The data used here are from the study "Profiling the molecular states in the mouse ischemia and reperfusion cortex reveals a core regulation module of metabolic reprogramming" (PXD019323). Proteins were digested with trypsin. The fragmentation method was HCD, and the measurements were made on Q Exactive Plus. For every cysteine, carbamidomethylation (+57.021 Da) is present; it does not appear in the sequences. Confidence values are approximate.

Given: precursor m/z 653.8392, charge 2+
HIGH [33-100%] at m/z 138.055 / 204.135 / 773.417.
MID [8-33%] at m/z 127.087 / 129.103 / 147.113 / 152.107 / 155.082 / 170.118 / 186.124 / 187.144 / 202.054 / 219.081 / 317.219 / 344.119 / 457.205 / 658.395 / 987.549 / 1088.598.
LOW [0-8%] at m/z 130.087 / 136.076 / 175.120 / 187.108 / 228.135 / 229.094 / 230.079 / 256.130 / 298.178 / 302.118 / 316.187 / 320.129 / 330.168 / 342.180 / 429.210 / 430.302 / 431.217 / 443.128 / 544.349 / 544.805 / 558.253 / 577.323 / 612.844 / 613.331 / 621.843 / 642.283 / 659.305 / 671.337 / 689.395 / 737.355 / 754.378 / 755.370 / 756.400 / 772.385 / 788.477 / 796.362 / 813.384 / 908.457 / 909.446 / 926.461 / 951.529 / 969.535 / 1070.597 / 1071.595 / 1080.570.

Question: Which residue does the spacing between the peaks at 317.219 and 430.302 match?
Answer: The separation is 113.083, consistent with leucine or isoleucine (L/I) at residue mass 113.084.

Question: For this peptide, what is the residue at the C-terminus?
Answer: K = lysine.

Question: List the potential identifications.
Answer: AM[+15.9949]TK[+86.0368]DNNLLGK
Match confidence: fairly high

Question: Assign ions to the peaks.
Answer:
y1	147.113
y2	204.135
y3	317.219
y4	430.302
y5	544.349
y6	658.395
y7	773.417
y8	987.549
y9	1088.598
y9(2+)	544.805
b2	219.081
b3	320.129
y1-H2O	129.103
y1-NH3	130.087
y2-H2O	186.124
y2-NH3	187.108
y8-H2O	969.535
y9-H2O	1070.597
b2-CH4SO	155.082
b3-CH4SO	256.130
b3-H2O	302.118
b8-CH4SO	926.461
precursor-CH4SO(2+)	621.843
internal NL	228.135
internal NN	229.094
internal DN	230.079
internal TK[+86.0368]-H2O	298.178
internal TK[+86.0368]	316.187
internal K[+86.0368]D	330.168
internal NNL	342.180
internal DNN	344.119
internal TK[+86.0368]D	431.217
internal DNNL	457.205
internal K[+86.0368]DNN	558.253

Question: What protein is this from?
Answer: Heat shock cognate 71 kDa protein (Hspa8, P63017), residues 448 to 458 (not unique: other genes encoding it, 2).

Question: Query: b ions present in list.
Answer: b2 and b3.